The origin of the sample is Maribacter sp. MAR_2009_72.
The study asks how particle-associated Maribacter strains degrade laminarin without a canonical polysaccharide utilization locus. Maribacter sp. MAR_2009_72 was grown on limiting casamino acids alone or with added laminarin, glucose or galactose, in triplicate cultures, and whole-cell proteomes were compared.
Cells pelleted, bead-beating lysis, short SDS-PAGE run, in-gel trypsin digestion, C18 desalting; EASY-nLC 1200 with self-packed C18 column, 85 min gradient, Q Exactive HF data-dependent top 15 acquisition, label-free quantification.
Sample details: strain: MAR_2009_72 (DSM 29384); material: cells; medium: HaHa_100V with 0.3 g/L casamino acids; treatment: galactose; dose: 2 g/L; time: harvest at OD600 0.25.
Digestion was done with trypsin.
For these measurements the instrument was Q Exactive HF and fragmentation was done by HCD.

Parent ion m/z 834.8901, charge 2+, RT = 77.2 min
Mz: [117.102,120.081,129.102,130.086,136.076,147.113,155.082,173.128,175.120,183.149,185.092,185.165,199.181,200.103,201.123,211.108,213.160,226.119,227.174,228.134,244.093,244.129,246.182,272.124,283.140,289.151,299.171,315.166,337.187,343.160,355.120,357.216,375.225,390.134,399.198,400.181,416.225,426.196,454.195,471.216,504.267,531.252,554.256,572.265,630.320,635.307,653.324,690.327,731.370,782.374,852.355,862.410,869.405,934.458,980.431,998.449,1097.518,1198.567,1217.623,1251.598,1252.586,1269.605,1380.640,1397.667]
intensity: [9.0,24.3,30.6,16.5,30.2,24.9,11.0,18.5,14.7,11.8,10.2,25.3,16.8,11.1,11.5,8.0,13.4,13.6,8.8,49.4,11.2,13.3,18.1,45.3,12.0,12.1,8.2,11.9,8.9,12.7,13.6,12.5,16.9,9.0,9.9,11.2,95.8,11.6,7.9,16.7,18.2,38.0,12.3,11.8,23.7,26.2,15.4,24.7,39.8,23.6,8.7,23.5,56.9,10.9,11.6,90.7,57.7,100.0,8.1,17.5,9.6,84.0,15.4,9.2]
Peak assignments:
  147.11 y1
  246.18 y2
  375.23 y3
  504.27 y4
  635.31 y5
  782.37 y6
  869.41 y7
  998.45 y8
  1097.52 y9
  1198.57 y10
  1269.61 y11
  1397.67 y12
  272.12 b3
  400.18 b4
  471.22 b5
  572.27 b6
  129.10 y1-H2O
  130.09 y1-NH3
  357.22 y3-H2O
  426.20 y7-H2O++
  980.43 y8-H2O
  1251.60 y11-H2O
  1252.59 y11-NH3
  1380.64 y12-NH3
  690.33 y12-H2O++
  454.20 b5-NH3
  554.26 b6-H2O
  653.32 b7-H2O
  244.13 a3
  173.13 int. TV-CO
  200.10 int. QA
  201.12 int. TV
  228.13 int. VQ
  299.17 int. VQA
  343.16 int. DVQ
  390.13 int. MEE
  120.08 imm(F)
Leading candidate: GDVQATVESFMEEVK (0.99)
Modifications: none
Theoretical neutral mass: 1667.7713 Da
Bond coverage: 12 of 14
Precursor neutral mass: 1667.766 Da